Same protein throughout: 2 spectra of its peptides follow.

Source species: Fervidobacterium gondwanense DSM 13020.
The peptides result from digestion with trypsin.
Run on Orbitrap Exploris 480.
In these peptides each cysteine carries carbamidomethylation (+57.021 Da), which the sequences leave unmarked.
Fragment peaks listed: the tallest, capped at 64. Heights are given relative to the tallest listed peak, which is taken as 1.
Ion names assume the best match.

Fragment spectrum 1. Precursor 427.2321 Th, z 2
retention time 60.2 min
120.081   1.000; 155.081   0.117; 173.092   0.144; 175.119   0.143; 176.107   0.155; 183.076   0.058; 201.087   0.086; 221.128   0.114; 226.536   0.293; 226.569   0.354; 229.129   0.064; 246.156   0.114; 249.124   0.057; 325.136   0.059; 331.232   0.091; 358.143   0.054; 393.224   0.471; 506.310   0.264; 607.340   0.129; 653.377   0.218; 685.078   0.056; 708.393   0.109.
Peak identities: 120.08 is imm. F; 173.09 is a2; 175.12 is y1; 183.08 is b2-H2O; 201.09 is b2; 229.13 is y2-NH3; 246.16 is y2; 393.22 is y3; 506.31 is y4; 653.38 is y5
Rank 1: EAFLFAR, 99%

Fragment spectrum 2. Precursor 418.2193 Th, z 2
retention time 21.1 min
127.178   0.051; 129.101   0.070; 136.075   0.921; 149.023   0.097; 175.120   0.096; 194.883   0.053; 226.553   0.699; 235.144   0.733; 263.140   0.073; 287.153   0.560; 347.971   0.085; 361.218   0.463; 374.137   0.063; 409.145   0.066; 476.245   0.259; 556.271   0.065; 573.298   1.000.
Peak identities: 136.08 is imm. Y; 175.12 is y1; 235.14 is a2; 263.14 is b2; 287.15 is y5++; 361.22 is y3; 476.25 is y4; 556.27 is y5-NH3; 573.30 is y5
Rank 1: YVPDSVR, 98%

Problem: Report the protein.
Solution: Carbohydrate ABC transporter substrate-binding protein, CUT1 family (SAMN02745226_00441, A0A1M7S4G9).

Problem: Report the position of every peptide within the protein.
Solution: YVPDSVR (109-115), EAFLFAR (317-323).

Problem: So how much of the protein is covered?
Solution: The protein has 462 residues and they cover 14 of them (3%).